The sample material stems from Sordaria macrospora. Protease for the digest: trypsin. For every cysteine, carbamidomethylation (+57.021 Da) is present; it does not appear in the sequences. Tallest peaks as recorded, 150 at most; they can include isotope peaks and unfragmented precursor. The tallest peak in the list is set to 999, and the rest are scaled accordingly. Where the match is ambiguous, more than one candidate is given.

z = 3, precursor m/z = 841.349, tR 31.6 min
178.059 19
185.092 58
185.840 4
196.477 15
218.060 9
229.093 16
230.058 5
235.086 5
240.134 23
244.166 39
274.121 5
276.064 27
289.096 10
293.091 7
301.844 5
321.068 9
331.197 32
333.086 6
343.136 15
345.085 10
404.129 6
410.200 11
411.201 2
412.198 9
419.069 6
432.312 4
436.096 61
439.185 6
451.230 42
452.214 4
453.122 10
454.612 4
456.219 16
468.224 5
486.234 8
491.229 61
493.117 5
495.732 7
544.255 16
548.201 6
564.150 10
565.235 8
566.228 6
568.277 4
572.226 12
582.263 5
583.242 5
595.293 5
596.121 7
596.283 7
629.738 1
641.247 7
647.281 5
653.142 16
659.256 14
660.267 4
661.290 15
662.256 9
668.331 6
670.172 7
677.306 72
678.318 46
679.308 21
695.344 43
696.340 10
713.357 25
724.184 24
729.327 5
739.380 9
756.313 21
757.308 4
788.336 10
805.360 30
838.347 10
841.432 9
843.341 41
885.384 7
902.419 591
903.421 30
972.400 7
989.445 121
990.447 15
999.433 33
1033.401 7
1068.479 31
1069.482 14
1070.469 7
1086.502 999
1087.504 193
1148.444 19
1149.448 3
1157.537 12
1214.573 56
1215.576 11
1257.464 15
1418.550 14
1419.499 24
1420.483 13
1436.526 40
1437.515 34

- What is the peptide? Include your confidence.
  EKNNNICCDCGAPSPQWCSPK
ID confidence: 0.99
Other contenders: none close

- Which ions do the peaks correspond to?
    185.09 internal-PS
  218.06 internal-CG
  229.09 internal-NN
  240.13 b(2)-H2O
  244.17 y(2)
  274.12 internal-IC
  276.06 internal-CD
  289.10 internal-CGA
  321.07 internal-CC
  331.20 y(3)
  333.09 internal-DCG
  343.14 internal-NNN
  410.20 internal-PSPQ
  411.20 internal-PSPQ M+1
  412.20 internal-PQW
  436.10 internal-CCD
  456.22 internal-NNNI
  468.22 b(4)-H2O
  486.23 b(4)
  491.23 y(4)
  493.12 internal-CDCG
  572.23 internal-PQWC
  582.26 b(5)-H2O
  583.24 b(5)-NH3
  596.12 internal-CCDC
  596.28 internal-PSPQW
  659.26 internal-PQWCS
  677.31 y(5)
  695.34 b(6)-H2O
  713.36 b(6)
  756.31 internal-PSPQWC
  788.34 y(6)-NH3
  805.36 y(6)
  885.38 y(7)-NH3
  902.42 y(7)
  903.42 y(7) M+1
  989.45 y(8)
  990.45 y(8) M+1
  1086.50 y(9)
  1087.50 y(9) M+1
  1148.44 b(9)
  1149.45 b(9) M+1
  1157.54 y(10)
  1214.57 y(11)
  1215.58 y(11) M+1
  1419.50 b(12)-NH3
  1436.53 b(12)

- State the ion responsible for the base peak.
  The m/z 1086.502 peak is y(9), meaning the last 9 residues (PSPQWCSPK), charge 1+.